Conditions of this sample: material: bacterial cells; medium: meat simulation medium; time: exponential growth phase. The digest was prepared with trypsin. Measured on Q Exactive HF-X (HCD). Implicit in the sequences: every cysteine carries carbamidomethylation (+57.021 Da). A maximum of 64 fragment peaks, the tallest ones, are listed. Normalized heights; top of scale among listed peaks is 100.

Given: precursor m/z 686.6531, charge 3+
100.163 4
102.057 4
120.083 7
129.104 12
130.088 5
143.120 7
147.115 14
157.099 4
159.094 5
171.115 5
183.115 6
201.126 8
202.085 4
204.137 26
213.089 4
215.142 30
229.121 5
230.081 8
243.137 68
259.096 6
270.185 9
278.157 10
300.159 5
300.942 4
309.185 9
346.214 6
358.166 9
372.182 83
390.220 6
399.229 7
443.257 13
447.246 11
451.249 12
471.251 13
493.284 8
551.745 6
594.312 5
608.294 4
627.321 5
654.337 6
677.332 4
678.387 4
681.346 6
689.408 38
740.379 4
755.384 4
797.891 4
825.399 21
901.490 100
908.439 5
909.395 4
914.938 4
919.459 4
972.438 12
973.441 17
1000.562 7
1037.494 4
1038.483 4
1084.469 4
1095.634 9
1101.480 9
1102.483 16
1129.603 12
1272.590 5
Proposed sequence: NDSFDWQFVSNKEEANK, probability 90%
Modifications: none; Theoretical neutral mass: 2056.9126 Da; Error: +12.1 ppm; Explained intensity: 10%; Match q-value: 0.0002; Residues the ladder does not order: N1-D2, S3-F4, W6-V9, S10-N16
Peaks accounted for: 147.115 [y1], 919.459 [y8], 740.379 [y12++], 797.891 [y13++], 914.938 [y15++], 230.081 [b2], 129.104 [y1-H2O], 130.088 [y1-NH3], 202.085 [a2], 102.057 [imm(E)], 120.083 [imm(F)], 159.094 [imm(W)]
Probably co-isolated: VGIEM[Oxidation]GSSFGWGK/2 at m/z 685.84, with 157.099 [b2], 204.137 [y2], 270.185 [b3], 390.220 [y3], 399.229 [b4], 594.312 [y5], 681.346 [y6], 825.399 [y8], 972.438 [y9], 1101.480 [y10]